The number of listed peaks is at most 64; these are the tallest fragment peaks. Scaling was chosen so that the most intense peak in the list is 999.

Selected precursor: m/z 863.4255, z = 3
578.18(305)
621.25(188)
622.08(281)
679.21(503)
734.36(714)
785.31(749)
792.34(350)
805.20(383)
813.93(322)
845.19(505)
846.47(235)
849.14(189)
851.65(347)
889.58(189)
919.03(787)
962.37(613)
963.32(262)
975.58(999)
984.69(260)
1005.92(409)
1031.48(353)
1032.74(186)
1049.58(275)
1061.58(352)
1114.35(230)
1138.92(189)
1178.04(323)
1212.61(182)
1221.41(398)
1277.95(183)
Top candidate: TDYQLIDISEDGFVSLLTESGGTK
Match probability: 90%
PTMs: none; Error: +0.2 ppm; Explained intensity: 48%; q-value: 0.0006; Neutral mass: 2587.255 Da; Residues whose order the peaks leave open: T1-L5, D7-I8, E10-L16, E19-S20, G21-T23
Fragment matches:
* 578.18 = y(6)
* 621.25 = b(5)
* 679.21 = y(7)
* 734.36 = b(6)
* 792.34 = y(8)
* 813.93 = y(16)^2
* 962.37 = b(8)
* 963.32 = b(8) isotope
* 984.69 = y(19)^2
* 1005.92 = b(18)^2
* 1049.58 = b(9)
* 1061.58 = b(19)-H2O^2
* 1114.35 = b(20)^2
* 1212.61 = b(23)-H2O^2
* 1221.41 = b(23)^2

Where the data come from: Sample species: Oryza sativa. Sample details: material: undifferentiated cultured cells; extract: tryptic digest. The digest was prepared with trypsin. The spectra were recorded on LTQ Orbitrap. Fragment tolerance: 0.5 m/z.